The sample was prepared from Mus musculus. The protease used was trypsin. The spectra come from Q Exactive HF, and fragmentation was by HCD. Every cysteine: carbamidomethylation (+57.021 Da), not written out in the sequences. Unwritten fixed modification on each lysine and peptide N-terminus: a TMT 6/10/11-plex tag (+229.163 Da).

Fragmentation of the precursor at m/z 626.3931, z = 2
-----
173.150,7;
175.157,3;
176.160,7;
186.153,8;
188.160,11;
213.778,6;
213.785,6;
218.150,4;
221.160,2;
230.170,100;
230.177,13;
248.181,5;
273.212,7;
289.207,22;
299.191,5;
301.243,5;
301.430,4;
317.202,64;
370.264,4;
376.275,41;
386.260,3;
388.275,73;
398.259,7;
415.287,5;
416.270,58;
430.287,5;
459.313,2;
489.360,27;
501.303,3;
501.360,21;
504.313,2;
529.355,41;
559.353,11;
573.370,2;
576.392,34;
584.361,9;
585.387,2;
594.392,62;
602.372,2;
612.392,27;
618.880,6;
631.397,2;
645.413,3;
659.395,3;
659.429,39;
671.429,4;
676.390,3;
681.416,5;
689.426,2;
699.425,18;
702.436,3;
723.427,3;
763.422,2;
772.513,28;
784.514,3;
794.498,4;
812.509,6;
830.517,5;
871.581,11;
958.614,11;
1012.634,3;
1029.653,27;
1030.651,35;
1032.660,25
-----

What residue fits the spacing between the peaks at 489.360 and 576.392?
The peaks are 87.032 apart, matching serine (S) with residue mass 87.032.

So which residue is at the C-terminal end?
K = lysine.

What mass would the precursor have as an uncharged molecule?
Result 1250.772 Da; calc: (m/z − 1.00728) × 2.

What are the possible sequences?
SVLM(ox)SLK - secure, 99%

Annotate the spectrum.
y1 at 376.275, y2 at 489.360, y3 at 576.392, y4 at 723.427, b1 at 317.202, b2 at 416.270, b3 at 529.355, b4 at 676.390, b5 at 763.422, y4-CH4SO at 659.429, y5-CH4SO at 772.513, y6-CH4SO at 871.581, b2-H2O at 398.259, b4-CH4SO at 612.392, b5-CH4SO at 699.425, b6-CH4SO at 812.509, a1 at 289.207, a2 at 388.275, a3 at 501.360, precursor-CH4SO 2+ at 594.392, tag ion at 230.170

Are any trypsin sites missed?
Zero missed sites.